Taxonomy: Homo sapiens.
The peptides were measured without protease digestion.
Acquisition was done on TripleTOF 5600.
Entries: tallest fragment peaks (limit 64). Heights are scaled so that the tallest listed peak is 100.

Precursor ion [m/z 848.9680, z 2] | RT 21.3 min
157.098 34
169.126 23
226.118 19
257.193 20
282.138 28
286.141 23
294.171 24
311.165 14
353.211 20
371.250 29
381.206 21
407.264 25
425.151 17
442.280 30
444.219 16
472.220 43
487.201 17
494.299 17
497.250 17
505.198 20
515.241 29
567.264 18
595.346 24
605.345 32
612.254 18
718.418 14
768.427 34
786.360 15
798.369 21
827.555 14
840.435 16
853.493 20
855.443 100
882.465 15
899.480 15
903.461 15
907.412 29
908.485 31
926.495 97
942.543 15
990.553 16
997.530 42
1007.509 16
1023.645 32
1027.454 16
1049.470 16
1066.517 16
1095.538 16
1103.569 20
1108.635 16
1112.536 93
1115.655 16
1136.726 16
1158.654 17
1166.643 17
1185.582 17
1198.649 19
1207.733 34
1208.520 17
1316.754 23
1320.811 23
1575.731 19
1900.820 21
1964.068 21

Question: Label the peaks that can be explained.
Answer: 157.098 a2, 282.138 b3, 381.206 b4, 472.220 y4-H2O, 494.299 b5, 595.346 b6, 718.418 b14^2, 840.435 precursor-NH3^2, 1108.635 b11, 1185.582 y11-H2O, 1207.733 b12, 1316.754 y12, 1320.811 b13

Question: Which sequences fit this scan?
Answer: SPPVITTNKGLVLDEN (prob. 0.99)

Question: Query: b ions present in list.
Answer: b3, b4, b5, b6, b11, b12, b13 and b14.

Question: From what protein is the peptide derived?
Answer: Extracellular matrix organizing protein FRAS1 (FRAS1, Q86XX4), residues 2198 to 2213.